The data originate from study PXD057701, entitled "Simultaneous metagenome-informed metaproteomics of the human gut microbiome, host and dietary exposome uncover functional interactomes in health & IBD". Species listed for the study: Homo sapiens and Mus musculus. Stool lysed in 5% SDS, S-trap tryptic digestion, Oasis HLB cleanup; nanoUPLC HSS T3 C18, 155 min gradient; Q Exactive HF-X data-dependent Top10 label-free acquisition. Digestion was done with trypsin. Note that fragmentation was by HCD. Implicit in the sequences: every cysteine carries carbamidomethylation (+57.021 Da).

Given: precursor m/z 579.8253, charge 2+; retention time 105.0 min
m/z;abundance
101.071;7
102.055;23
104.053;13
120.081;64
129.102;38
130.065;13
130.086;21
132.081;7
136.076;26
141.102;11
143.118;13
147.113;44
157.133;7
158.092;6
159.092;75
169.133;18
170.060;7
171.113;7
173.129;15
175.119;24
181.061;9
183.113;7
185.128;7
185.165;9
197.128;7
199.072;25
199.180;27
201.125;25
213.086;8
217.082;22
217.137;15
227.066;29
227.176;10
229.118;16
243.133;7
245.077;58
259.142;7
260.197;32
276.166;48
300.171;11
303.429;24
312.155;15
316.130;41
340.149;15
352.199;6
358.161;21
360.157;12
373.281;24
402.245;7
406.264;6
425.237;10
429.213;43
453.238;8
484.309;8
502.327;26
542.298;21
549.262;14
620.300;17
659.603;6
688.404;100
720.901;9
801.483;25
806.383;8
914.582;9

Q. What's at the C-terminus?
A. It is lysine (K).

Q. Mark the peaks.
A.
- y1 +K, 147.113
- y2 +L, 260.197
- y3 +I, 373.281
- y4 +E, 502.327
- y5 +W, 688.404
- y6 +I, 801.483
- y7 +L, 914.582
- b2 +ED, 245.077
- b3 +L, 358.161
- y1-H2O, 129.102
- y1-NH3, 130.086
- y4-H2O, 484.309
- b2-H2O, 227.066
- b3-H2O, 340.149
- b4-H2O, 453.238
- a1, 102.055
- a2, 217.082
- internal LI-CO, 199.180
- internal DL-CO, 201.125
- internal LI, 227.176
- internal DL, 229.118
- internal EI, 243.133
- internal IW, 300.171
- internal WE, 316.130
- internal IWE, 429.213
- internal LIWE, 542.298
- imm. W, 159.092

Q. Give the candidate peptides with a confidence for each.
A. EDLIWEILK - 99%

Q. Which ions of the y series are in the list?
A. y1, y2, y3, y4, y5, y6 and y7.

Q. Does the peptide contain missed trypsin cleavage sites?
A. None were missed.